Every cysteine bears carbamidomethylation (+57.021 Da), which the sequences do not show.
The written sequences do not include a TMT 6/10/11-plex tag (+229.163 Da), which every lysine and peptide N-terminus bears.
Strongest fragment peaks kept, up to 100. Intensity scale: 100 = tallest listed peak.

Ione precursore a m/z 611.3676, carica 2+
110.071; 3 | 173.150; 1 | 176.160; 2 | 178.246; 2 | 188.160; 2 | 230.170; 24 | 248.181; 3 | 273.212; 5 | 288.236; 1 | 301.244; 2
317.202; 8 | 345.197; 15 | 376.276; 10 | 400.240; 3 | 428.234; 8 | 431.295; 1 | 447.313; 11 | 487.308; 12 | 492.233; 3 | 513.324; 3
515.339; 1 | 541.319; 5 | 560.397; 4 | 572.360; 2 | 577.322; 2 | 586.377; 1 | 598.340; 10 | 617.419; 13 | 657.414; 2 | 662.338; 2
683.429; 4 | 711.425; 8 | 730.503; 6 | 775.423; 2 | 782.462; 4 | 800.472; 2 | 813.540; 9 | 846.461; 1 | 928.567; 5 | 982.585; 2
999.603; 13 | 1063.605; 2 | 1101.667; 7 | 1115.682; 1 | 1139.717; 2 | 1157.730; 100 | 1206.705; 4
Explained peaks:
y1 376.28
y2 447.31
y3 560.40
y4 617.42
y5 730.50
b1 345.20
b2 492.23
b4 662.34
b5 775.42
b6 846.46
y6-CH4SO 813.54
b2-CH4SO 428.23
b3-CH4SO 541.32
b4-CH4SO 598.34
b5-CH4SO 711.43
b6-CH4SO 782.46
a1 317.20
a3 577.32
whole tag 230.17
Proposed sequence: DM[+15.9949]IGIAK (0.99)
Mods: oxidation on M2
Elemental formula: C48[13C]8H98N10[15N]2O15S
Matched intensity: 43%
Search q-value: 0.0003
Source protein: ATP-dependent RNA helicase DDX42 (DDX42, Q86XP3)
Taxon: Homo sapiens
Neutral mass: 1220.721 Da
Stretches of unproven order: none

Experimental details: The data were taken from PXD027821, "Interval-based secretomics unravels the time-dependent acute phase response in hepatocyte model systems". Sample source (organism): Homo sapiens. Experimental condition: material: secretome (cell culture supernatant). The digesting enzyme was trypsin. The data come from Q Exactive.